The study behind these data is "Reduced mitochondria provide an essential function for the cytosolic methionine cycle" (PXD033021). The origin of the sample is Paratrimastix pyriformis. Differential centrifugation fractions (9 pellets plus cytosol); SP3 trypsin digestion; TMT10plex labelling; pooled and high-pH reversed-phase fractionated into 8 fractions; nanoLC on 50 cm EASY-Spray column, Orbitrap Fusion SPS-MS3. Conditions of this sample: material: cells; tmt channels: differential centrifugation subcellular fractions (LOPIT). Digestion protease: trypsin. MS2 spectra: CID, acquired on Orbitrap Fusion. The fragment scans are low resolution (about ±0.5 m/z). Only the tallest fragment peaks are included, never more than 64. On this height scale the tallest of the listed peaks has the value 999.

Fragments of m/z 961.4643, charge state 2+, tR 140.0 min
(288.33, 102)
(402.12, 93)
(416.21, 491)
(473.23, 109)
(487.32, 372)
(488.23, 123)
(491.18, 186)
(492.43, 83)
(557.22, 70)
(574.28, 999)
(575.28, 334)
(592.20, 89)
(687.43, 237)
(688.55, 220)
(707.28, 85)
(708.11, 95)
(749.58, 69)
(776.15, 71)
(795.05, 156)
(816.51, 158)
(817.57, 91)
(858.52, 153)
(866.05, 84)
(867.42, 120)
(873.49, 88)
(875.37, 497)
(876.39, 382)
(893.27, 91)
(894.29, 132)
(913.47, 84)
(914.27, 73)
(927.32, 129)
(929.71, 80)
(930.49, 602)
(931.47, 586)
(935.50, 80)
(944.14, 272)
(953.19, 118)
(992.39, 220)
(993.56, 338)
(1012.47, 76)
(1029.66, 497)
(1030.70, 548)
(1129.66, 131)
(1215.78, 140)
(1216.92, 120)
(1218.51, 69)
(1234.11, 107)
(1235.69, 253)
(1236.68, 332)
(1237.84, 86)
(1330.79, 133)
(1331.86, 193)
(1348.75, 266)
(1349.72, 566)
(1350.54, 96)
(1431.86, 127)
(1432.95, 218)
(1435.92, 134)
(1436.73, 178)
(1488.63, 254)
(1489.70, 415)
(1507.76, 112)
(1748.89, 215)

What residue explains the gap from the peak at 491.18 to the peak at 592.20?
The gap amounts to 101.02; the matching residue is threonine (T) at residue mass 101.05.

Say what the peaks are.
  574.28 y5
  930.49 y8
  875.37 b8-H2O
  1029.66 y9
  416.21 y3
  1489.70 b14-NH3
  487.32 y4
  575.28 y5 isotope
  1348.75 b12
  1488.63 b14-H2O
  1235.69 b11
  687.43 y6
  992.39 b9
  491.18 b4
  816.51 y7
  1215.78 y11
  1330.79 y12
  1431.86 y13
  488.23 y4 isotope
  1216.92 y11 isotope
  473.23 b4-H2O
  288.33 y2
  402.12 b3-H2O
  893.27 b8
  817.57 y7 isotope
  592.20 b5
  707.28 b6
  913.47 y8-NH3
  1012.47 y9-NH3
  776.15 b7-H2O
  557.22 y5-NH3
  1218.51 b11-NH3

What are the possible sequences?
[Acetyl]-M[Oxidation]ETATDSVVNELSAQLR
Probability: 99%

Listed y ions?
y2, y3, y4, y5, y6, y7, y8, y9, y11, y12 and y13.

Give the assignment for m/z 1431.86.
You are looking at y13 at m/z 1431.86, which corresponds to the last 13 residues (TDSVVNELSAQLR), charge 1+.